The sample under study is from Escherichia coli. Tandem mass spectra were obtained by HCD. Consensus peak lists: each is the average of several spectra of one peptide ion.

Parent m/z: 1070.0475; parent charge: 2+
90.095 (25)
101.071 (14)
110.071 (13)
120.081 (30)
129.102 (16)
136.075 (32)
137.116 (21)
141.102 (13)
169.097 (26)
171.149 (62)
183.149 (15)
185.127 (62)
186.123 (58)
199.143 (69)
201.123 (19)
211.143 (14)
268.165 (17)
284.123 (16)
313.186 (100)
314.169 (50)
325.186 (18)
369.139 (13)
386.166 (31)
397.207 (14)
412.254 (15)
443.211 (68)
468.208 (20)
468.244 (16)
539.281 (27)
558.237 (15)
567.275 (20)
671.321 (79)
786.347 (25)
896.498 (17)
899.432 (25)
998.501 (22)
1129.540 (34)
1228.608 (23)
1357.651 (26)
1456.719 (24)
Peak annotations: 185.127 = y(1) | 314.169 = y(2) | 443.211 = y(3) | 558.237 = y(4) | 671.321 = y(5) | 786.347 = y(6) | 899.432 = y(7) | 998.501 = y(8) | 1129.540 = y(9) | 1228.608 = y(10) | 1357.651 = y(11) | 1456.719 = y(12) | 199.143 = b(2) | 313.186 = b(3) | 412.254 = b(4) | 567.275 = b(6)-NH3 | 171.149 = a(2) | 386.166 = internal NVGD
Possible sequences: {"VVNVGDVVEVMVLDIDEER[+10.0083]": 0.99}
Molecular formula: C85[13C]6H153N19[15N]4O33S
Calculated monoisotopic mass: 2138.0805 Da
Explained intensity: 62%
Bonds covered: 15 of 18
Protein: Small ribosomal subunit protein bS1 (rpsA, P0AG67)
Position in protein: 321-339